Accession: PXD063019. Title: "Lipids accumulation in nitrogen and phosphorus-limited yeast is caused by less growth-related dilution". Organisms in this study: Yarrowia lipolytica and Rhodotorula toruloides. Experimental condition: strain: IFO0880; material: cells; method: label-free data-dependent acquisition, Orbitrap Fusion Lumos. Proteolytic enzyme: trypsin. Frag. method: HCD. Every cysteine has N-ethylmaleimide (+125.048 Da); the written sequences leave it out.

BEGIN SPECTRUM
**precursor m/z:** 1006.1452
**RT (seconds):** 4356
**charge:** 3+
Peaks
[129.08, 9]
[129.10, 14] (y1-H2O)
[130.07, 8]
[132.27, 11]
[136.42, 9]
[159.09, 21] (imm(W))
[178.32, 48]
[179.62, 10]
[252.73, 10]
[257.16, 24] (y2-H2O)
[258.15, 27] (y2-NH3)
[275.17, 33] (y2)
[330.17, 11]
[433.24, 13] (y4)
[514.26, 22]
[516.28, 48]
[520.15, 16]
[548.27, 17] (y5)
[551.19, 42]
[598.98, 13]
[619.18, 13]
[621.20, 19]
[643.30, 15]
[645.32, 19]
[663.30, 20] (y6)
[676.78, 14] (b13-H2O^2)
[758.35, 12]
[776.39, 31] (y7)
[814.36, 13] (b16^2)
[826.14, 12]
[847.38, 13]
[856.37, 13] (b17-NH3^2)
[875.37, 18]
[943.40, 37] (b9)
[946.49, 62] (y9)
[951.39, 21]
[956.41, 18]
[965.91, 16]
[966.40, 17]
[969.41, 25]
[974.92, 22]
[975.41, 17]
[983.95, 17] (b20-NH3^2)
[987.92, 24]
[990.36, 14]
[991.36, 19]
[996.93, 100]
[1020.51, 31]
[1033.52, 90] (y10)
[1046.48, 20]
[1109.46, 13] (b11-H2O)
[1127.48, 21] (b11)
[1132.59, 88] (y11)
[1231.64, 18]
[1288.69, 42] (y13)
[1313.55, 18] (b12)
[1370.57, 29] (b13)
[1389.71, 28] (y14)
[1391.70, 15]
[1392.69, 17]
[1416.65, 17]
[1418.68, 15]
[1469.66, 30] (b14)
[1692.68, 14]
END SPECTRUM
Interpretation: NYVHAGGDEPSWGVGTTGVVSGIIDDGTQK, 99%
Modifications: none
Precursor error: -2.4 ppm
Explained intensity: 47%
Residues the ladder does not order: N1-E9, P10-S11, G15-T16, G18-V19, G22-I23, G27-T28, Q29-K30